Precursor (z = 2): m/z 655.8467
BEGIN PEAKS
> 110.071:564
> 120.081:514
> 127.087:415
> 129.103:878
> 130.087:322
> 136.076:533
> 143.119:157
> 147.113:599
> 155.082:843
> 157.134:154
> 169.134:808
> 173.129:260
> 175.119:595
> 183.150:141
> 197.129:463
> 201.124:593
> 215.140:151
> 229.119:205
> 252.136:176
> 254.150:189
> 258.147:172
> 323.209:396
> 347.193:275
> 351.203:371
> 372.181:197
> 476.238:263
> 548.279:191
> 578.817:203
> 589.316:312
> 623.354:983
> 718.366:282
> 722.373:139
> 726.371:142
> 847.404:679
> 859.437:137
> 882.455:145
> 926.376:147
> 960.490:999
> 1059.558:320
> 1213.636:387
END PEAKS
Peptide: PGPVIEEIEAEK
ID confidence: 0.50
Other candidates: PGPVIEELEAEK (confidence 0.50)
I/L variants: identical fragment masses.
Measured neutral mass: 1309.679 Da
Explained peaks (top candidate): [(147.113, "y1"), (347.193, "y3"), (476.238, "y4"), (589.316, "y5"), (718.366, "y6"), (847.404, "y7"), (960.490, "y8"), (1059.558, "y9"), (1213.636, "y11"), (155.082, "b2"), (252.136, "b3"), (351.203, "b4"), (722.373, "b7"), (129.103, "y1-18"), (130.087, "y1-17"), (258.147, "y2-18"), (127.087, "a2"), (323.209, "a4"), (169.134, "internal-PV-28"), (197.129, "internal-PV"), (254.150, "internal-GPV")]

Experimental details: The proteins had been digested by trypsin. Note that fragmentation was by HCD.